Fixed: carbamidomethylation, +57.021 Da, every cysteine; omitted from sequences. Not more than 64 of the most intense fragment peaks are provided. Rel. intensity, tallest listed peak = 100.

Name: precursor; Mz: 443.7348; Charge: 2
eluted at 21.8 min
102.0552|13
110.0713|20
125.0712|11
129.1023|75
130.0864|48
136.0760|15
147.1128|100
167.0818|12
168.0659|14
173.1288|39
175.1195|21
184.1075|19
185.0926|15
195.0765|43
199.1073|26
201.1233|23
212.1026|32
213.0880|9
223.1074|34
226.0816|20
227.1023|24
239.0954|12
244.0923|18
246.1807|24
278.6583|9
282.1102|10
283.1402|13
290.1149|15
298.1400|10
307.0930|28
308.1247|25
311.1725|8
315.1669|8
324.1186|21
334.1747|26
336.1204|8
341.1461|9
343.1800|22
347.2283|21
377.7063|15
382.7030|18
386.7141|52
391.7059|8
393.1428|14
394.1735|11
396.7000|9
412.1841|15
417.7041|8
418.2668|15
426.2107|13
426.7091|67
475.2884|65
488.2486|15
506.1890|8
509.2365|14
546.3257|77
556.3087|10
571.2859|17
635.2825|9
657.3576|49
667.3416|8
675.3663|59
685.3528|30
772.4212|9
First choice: NPEAGATVK, 0.99
Modifications: none; Molecular formula: C37H63N11O14; Precursor mass error: -0.6 ppm; Share of listed intensity explained: 56%; Cleavages seen: 8 of 8; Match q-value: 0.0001; Order not shown by the fragments: none
Fragment ions: 147.1128 (y1), 246.1807 (y2), 347.2283 (y3), 418.2668 (y4), 475.2884 (y5), 546.3257 (y6), 675.3663 (y7), 772.4212 (y8), 386.7141 (y8(2+)), 212.1026 (b2), 341.1461 (b3), 412.1841 (b4), 129.1023 (y1-H2O), 130.0864 (y1-NH3), 201.1233 (y4-NH3(2+)), 657.3576 (y7-H2O), 377.7063 (y8-H2O(2+)), 195.0765 (b2-NH3), 324.1186 (b3-NH3), 394.1735 (b4-H2O), 184.1075 (a2), 199.1073 (internal PE-CO), 227.1023 (internal PE), 298.1400 (internal PEA), 102.0552 (imm(E))

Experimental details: This sample is of Bombyx mori origin. Conditions of this sample: material: whole animal; time: egg, freshly laid (white); stage: egg. Cleaved with trypsin. Spectra were recorded on Orbitrap Exploris 480 using HCD fragmentation.